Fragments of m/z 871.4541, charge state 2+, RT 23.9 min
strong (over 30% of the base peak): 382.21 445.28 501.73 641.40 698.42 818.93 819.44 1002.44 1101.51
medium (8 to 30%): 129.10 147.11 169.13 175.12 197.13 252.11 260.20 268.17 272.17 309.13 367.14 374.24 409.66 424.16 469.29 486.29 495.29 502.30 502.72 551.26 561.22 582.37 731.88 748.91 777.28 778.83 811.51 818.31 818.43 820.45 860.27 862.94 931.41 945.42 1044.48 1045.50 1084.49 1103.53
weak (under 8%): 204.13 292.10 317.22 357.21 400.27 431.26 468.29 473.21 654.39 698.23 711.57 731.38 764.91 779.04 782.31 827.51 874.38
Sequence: NH(+57.02)DHQEIAVPVANLK (prob. 40%) or (+57.02)-NHDHQEIAVPVANLK (prob. 30%)
Too few site-determining ions to place the modification firmly.
Neutral mass: 1740.894 Da
Peak annotations for the first candidate: 129.10 (y1-H2O+) | 147.11 (y1+) | 169.13 (internal-VP-CO) | 197.13 (internal-VP) | 260.20 (y2+) | 268.17 (internal-AVP) | 292.10 (b2-NH3+) | 309.13 (b2+) | 357.21 (y3-NH3+) | 374.24 (y3+) | 382.21 (internal-PVAN) | 424.16 (b3+) | 445.28 (y4+) | 495.29 (internal-PVANL) | 501.73 (b8++) | 551.26 (b9++) | 561.22 (b4+) | 641.40 (y6+) | 811.51 (y8+) | 818.31 (b6+) | 862.94 (p-NH3++) | 931.41 (b7+) | 1002.44 (b8+) | 1084.49 (b9-NH3+) | 1101.51 (b9+)

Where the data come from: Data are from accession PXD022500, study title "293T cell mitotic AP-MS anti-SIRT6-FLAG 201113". The sample analysed here came from Homo sapiens. The sample: strain: HEK293T; material: cells; treatment: paclitaxel (mitotic arrest); time: mitosis; medium: DMEM with 10% fetal bovine serum; extract: anti-FLAG immunoprecipitation, in-gel digest. Protease: trypsin. The instrument was Q Exactive HF, and the fragmentation method was HCD.